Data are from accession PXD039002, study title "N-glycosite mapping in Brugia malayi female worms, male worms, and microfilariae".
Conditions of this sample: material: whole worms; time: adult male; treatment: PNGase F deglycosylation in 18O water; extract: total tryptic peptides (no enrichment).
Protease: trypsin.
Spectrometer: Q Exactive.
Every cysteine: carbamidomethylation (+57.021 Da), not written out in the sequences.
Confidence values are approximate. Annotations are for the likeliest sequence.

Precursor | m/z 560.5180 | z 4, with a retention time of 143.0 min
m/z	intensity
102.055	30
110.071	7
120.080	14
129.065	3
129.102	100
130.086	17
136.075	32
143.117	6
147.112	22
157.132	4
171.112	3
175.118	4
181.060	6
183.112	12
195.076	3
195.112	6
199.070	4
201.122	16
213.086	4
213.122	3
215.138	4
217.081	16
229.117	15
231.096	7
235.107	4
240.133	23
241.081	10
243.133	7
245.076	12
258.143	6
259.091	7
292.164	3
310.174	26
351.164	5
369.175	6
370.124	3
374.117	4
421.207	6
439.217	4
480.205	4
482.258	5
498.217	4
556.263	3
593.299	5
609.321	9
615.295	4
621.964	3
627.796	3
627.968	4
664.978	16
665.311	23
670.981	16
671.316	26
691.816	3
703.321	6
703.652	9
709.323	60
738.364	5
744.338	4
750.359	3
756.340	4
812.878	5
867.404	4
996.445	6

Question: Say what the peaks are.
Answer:
y1 +K	147.112
y2 +Y	310.174
y3 +E	439.217
y5 +GL	609.321
y6 +E	738.364
y7 +E	867.404
y8 +E	996.445
y11++ +EEK	691.816
y12++ +E	756.340
y13++ +L	812.878
y15+++ +EK	627.968
y16+++ +E	670.981
y17+++ +D	709.323
b2 +LD	229.117
b5 +EEK	615.295
y1-H2O	129.102
y1-NH3	130.086
y2-H2O	292.164
y3-H2O	421.207
a2	201.122
precursor-NH3++++	556.263
internal-DEE	374.117
E immonium	102.055
Y immonium	136.075
y16+++ iso1	671.316

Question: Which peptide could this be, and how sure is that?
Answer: {"LDEEKLEEEKEEEGLEYK": "firm, 99%"}